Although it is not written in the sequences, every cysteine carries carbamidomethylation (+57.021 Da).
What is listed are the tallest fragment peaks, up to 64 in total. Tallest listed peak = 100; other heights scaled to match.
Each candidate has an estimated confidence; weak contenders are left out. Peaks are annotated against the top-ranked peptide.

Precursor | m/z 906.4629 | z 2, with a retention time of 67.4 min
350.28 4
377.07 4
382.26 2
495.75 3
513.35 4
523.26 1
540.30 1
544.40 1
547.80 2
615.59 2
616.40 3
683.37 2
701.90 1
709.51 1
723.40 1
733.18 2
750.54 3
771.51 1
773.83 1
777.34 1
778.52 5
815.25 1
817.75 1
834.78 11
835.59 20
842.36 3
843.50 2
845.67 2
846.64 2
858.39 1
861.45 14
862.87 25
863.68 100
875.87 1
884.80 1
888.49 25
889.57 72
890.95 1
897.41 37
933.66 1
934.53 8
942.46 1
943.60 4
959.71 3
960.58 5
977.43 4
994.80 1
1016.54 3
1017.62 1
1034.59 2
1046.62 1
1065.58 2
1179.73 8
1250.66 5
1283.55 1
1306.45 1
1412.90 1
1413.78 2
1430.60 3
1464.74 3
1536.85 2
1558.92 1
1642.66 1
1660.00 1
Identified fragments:
b6-NH3 616.40
y6 778.52
y7 835.59
y15++ 842.36
b8-NH3 861.45
precursor-H2O++ 897.41
y8 934.53
b9-NH3 960.58
b9 977.43
b10-H2O 1016.54
y10 1179.73
y11 1250.66
b13 1430.60
Matches:
  QFASQANMVGPWIQTK(+6.02) | 0.99
Modifications: a heavy SILAC label on K16 | Chemical formula: C75[13C]6H124N22O23S | Theoretical neutral mass: 1810.9132 Da | Matched intensity: 27% | Backbone bonds with an ion: 7 of 15 | Source protein: Alpha-actinin-4 (Actn4, P57780)

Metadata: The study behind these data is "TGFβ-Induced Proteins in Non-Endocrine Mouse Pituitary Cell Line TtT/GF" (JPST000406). The material is from Mus musculus. The sample: strain: TtT/GF; material: cultured cells; silac mix: vehicle (light) and SB431542 TGFβ receptor I inhibitor (heavy); fraction: fraction 16. Proteolysis: trypsin. The instrument used was LTQ Orbitrap. Low-resolution MS/MS; allow 0.5 m/z on fragment masses.